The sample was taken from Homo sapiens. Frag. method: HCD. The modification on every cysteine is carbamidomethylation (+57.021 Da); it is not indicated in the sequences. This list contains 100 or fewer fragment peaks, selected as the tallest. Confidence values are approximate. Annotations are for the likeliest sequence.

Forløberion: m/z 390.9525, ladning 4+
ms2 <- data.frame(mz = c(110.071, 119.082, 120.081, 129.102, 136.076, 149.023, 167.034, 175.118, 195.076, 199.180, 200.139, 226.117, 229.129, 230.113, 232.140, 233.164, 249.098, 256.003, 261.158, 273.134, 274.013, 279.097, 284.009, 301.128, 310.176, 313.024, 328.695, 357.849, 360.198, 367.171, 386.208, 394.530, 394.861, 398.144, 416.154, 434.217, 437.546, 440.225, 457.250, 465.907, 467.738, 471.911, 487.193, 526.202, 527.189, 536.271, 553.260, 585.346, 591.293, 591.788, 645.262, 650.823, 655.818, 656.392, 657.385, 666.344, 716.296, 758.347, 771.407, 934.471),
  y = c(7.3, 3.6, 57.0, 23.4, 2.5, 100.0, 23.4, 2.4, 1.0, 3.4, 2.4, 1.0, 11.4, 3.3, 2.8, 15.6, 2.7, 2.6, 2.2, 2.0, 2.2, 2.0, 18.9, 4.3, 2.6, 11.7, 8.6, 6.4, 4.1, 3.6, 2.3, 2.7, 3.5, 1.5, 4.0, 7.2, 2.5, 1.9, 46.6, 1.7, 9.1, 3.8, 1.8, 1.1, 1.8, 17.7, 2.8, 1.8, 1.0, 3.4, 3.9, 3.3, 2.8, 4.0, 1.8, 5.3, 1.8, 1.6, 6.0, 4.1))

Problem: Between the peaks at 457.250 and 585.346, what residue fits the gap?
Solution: The step is 128.096; lysine (K) has residue mass 128.095 and matches it.

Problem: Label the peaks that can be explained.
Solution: 175.118 [y1 +R]; 232.140 [y2 +G]; 360.198 [y3 +Q]; 457.250 [y4 +P]; 229.129 [y4^2]; 585.346 [y5 +K]; 328.695 [y6^2 +A]; 771.407 [y7 +D]; 386.208 [y7^2]; 934.471 [y8 +Y]; 467.738 [y8^2]; 536.271 [y9^2 +H]; 357.849 [y9^3]; 650.823 [y11^2 +TQ]; 434.217 [y11^3]; 471.911 [y12^3 +L]; 261.158 [b2 +FL]; 440.225 [y4-NH3]; 591.293 [y10-H2O^2]; 591.788 [y10-NH3^2]; 233.164 [a2]; 200.139 [internal AK]; 226.117 [internal PQ]; 230.113 [internal TQ]; 273.134 [internal HY-CO]; 279.097 [internal YD]; 301.128 [internal HY]; 367.171 [internal TQH]; 416.154 [internal HYD]; 487.193 [internal HYDA]; 110.071 [immonium H]; 120.081 [immonium F]; 136.076 [immonium Y]

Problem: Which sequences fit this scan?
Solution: FLTQHYDAKPQGR, probability 99%

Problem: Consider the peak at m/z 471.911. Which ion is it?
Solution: At m/z 471.911: y12^3, corresponding to the last 12 residues (LTQHYDAKPQGR), charge 3+.